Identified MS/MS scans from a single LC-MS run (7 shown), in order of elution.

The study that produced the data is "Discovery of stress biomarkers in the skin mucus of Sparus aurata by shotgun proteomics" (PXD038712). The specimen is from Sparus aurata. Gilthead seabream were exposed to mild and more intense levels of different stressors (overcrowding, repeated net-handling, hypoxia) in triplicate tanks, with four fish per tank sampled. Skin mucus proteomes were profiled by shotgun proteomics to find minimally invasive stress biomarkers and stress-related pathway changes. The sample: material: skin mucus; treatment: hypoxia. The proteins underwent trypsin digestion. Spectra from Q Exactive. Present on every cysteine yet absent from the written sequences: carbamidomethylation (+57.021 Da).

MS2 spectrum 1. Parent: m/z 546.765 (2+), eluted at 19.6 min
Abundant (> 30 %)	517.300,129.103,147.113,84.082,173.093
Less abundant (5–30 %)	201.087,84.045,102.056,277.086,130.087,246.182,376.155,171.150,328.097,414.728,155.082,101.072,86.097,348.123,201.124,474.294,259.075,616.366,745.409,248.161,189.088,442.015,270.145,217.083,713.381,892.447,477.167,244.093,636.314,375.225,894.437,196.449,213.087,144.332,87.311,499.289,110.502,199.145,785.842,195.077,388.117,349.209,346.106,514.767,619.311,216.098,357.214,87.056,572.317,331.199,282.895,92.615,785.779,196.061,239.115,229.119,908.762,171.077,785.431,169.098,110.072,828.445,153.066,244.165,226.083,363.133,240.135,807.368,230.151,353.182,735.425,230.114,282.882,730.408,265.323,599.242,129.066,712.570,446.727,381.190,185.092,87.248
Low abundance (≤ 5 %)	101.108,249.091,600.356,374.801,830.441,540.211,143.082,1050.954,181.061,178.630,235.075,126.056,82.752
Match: AEM[Oxidation]EVPATTK
Match probability: 99%
Annotated peaks: 517.300 y5, 129.103 y1-H2O, 147.113 y1, 84.082 imm. K-NH3, 173.093 a2, 201.087 b2, 84.045 imm. E-H2O, 102.056 imm. E, 130.087 y1-NH3, 376.155 internal-M[Oxidation]EV, 414.728 y8-CH4SO++, 348.123 b3, 616.366 y6, 745.409 y7, 248.161 y2, 270.145 internal-PAT, 892.447 y8, 477.167 b4, 499.289 y5-H2O, 349.209 y3, 514.767 parent-CH4SO++, 331.199 y3-H2O, 828.445 y8-CH4SO, 230.151 y2-H2O, 446.727 y8++, 101.108 imm. K

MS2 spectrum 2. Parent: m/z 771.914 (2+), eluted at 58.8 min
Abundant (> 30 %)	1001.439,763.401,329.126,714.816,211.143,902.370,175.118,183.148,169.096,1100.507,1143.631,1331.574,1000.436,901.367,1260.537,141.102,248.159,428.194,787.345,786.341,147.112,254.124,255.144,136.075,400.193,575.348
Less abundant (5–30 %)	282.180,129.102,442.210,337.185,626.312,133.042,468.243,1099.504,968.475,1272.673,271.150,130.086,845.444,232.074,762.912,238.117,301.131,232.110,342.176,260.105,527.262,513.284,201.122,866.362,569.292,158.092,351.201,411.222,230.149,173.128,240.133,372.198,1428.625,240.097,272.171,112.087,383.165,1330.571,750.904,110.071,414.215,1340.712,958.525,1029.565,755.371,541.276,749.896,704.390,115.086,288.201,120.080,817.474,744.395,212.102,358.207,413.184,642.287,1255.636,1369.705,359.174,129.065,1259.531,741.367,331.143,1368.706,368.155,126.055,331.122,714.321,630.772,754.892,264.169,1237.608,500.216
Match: NREPTQLESLSIR
Match probability: 99%
Annotated peaks: 763.401 parent-NH3++, 175.118 y1, 1143.631 y10, 254.124 b2-NH3, 400.193 b3, 575.348 y5, 968.475 b8, 1272.673 y11, 271.150 b2, 762.912 parent-H2O++, 158.092 y1-NH3, 372.198 a3, 112.087 imm. R-NH3, 383.165 b3-NH3, 1340.712 a12, 704.390 y6, 288.201 y2, 817.474 y7, 358.207 y3-NH3, 1369.705 b12 M+1, 1368.706 b12, 1237.608 b11-H2O
Apparently also in the isolation window: LPACVVDCGTGYTK (2+), giving 147.112 y1, 211.143 b2, 248.159 y2, 282.180 b3, 411.222 y3, 442.210 b4, 468.243 y4, 541.276 b5, 569.292 y5, 626.312 y6, 755.371 b7, 786.341 y7, 901.367 y8, 1000.436 y9, 1099.504 y10, 1259.531 y11, 1330.571 y12

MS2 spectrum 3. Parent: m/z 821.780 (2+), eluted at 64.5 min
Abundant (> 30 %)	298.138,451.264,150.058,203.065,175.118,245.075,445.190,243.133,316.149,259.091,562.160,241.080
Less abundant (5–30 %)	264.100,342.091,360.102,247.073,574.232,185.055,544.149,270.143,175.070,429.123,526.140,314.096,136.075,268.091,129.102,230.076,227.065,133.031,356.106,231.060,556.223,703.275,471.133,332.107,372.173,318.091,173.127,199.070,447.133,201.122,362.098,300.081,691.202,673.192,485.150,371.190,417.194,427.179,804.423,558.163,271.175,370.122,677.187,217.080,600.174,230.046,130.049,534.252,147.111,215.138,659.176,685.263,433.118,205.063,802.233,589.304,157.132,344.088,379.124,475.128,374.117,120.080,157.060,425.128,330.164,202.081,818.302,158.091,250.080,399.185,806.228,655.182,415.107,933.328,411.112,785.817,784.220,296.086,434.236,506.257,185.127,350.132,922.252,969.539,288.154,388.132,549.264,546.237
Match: DSLEEEDDSDEDNM
Match probability: 99%
Annotated peaks: 298.138 b3-H2O, 150.058 y1, 203.065 b2, 445.190 b4, 316.149 b3, 264.100 y2, 342.091 internal-EDD-H2O, 360.102 internal-EDD, 247.073 y2-NH3, 574.232 b5, 185.055 b2-H2O, 175.070 a2, 314.096 internal-SDE-H2O, 356.106 internal-EED-H2O, 556.223 b5-H2O, 703.275 b6, 332.107 internal-SDE, 372.173 internal-LEE, 318.091 internal-DDS, 447.133 internal-EDDS, 362.098 y3-NH3, 300.081 internal-DDS-H2O, 417.194 a4, 427.179 b4-H2O, 370.122 internal-EEE-H2O, 685.263 b6-H2O, 433.118 internal-DDSD, 379.124 y3, 374.117 internal-EED, 330.164 internal-SLE, 818.302 b7, 933.328 b8, 288.154 a3, 388.132 internal-EEE, 546.237 a5

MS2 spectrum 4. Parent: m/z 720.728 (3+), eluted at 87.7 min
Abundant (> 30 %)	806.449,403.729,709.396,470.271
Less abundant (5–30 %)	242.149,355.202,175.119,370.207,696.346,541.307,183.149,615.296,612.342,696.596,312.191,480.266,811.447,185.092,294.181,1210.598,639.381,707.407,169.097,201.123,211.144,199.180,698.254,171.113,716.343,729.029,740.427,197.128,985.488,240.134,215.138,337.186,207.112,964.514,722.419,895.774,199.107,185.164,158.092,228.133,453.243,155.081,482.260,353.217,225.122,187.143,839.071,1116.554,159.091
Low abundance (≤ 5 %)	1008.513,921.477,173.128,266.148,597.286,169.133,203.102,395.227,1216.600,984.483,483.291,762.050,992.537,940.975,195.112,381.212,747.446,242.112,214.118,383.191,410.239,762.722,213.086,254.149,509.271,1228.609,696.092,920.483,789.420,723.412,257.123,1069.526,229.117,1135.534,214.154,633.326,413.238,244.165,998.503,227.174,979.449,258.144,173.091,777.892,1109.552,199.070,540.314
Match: LQQLGVTPITTSDPPAAPPTR
Match probability: 99%
Annotated peaks: 806.449 y8, 403.729 y8++, 709.396 y7, 470.271 y4, 242.149 b2, 355.202 y7++, 175.119 y1, 370.207 b3, 541.307 y5, 183.149 internal-PI-CO, 615.296 internal-PITTSD, 612.342 y6, 312.191 internal-TPI, 185.092 internal-DP-CO, 294.181 internal-TPI-H2O, 1210.598 y12, 639.381 b6, 169.097 internal-PA, 201.123 internal-VT, 211.144 internal-PI, 171.113 internal-LG, 740.427 b7, 197.128 internal-IT-H2O, 240.134 internal-PAA, 215.138 internal-IT, 337.186 internal-PPAA, 722.419 b7-H2O, 199.107 internal-TP, 158.092 y1-NH3, 453.243 y4-NH3, 225.122 b2-NH3, 187.143 internal-IT-CO, 1008.513 y10, 921.477 y9, 173.128 internal-VT-CO, 266.148 internal-PPA, 597.286 y12-NH3++, 203.102 internal-TT, 483.291 b4, 195.112 internal-PP, 213.086 internal-DP, 789.420 y8-NH3, 257.123 internal-QQ, 214.154 a2, 413.238 internal-TPIT, 258.144 internal-GVT, 1109.552 y11, 540.314 b5

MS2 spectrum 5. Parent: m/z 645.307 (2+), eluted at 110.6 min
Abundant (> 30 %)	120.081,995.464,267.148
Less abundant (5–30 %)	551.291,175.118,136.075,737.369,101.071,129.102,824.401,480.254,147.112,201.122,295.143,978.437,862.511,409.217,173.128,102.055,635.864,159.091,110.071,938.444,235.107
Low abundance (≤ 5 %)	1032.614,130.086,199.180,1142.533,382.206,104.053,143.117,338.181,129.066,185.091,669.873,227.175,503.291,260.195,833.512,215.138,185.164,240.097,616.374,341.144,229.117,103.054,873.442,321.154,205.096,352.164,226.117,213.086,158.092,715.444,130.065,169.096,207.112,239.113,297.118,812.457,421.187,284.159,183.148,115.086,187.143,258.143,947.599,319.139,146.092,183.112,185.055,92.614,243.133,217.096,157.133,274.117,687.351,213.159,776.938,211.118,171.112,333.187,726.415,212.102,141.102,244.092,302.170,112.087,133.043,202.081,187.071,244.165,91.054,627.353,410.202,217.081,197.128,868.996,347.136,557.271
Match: FFGNSWAAAYR
Match probability: 99%
Annotated peaks: 120.081 imm. F, 995.464 y9, 267.148 a2, 551.291 y5, 175.118 y1, 136.075 imm. Y, 737.369 y6, 824.401 y7, 480.254 y4, 295.143 b2, 978.437 y9-NH3, 409.217 y3, 159.091 imm. W, 938.444 y8, 235.107 internal-AY, 1142.533 y10, 338.181 y2, 321.154 y2-NH3, 205.096 internal-FG, 352.164 b3, 158.092 y1-NH3, 207.112 internal-AY-CO, 319.139 internal-FGN, 274.117 internal-SW, 112.087 imm. R-NH3, 202.081 internal-NS

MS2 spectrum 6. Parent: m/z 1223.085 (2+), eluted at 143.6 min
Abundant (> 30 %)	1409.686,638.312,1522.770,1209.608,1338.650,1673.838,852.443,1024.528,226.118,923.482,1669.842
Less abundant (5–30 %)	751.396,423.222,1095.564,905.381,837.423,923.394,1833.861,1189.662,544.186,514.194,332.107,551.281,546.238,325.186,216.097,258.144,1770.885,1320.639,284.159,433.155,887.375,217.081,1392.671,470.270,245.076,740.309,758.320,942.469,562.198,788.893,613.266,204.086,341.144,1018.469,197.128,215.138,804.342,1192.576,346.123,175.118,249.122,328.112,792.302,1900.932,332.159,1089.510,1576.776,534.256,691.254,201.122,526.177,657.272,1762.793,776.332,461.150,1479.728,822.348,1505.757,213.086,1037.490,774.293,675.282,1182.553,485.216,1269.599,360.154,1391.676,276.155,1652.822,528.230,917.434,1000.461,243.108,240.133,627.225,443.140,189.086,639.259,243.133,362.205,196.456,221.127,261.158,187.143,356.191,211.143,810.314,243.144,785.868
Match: LTSEDETFLAENATATLSQFEK
Match probability: 99%
Annotated peaks: 1409.686 y13, 638.312 y5, 1522.770 y14, 1209.608 y11, 1338.650 y12, 852.443 y7, 1024.528 y9, 923.482 y8, 1669.842 y15, 751.396 y6, 423.222 y3, 1095.564 y10, 905.381 b8-H2O, 923.394 b8, 332.107 internal-SED, 551.281 y4, 546.238 b5, 216.097 internal-SQ, 258.144 y2-H2O, 1770.885 y16, 1320.639 y12-H2O, 284.159 b3-H2O, 433.155 internal-TSED, 217.081 internal-SE, 1392.671 y13-NH3, 245.076 internal-ED, 758.320 b7-H2O, 1018.469 b9-H2O, 197.128 b2-H2O, 215.138 b2, 1192.576 y11-NH3, 346.123 internal-DET, 249.122 internal-TF, 328.112 internal-DET-H2O, 1089.510 b10-H2O, 534.256 y4-NH3, 201.122 internal-LS, 657.272 b6-H2O, 776.332 b7, 461.150 internal-SEDE, 675.282 b6, 1391.676 y13-H2O, 276.155 y2, 1652.822 y15-NH3, 528.230 b5-H2O, 189.086 internal-TS, 362.205 internal-TFL, 221.127 internal-TF-CO, 261.158 internal-FL, 187.143 a2

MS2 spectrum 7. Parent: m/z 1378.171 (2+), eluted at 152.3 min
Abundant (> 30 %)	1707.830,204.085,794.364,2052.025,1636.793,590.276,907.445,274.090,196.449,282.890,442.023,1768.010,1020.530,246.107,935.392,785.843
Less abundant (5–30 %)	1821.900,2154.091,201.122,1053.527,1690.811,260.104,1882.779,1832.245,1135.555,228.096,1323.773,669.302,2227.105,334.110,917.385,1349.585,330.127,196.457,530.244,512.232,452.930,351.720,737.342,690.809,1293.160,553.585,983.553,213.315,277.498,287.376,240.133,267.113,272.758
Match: SIDDVEEFIATDTAIDILGFNAEEK
Match probability: 90%
Annotated peaks: 1707.830 y16, 794.364 y7, 1636.793 y15, 590.276 y5, 907.445 y8, 1020.530 y9, 935.392 b8, 201.122 b2, 1690.811 y16-NH3, 1135.555 y10, 917.385 b8-H2O, 330.127 internal-DDV, 530.244 b5, 512.232 b5-H2O, 737.342 y6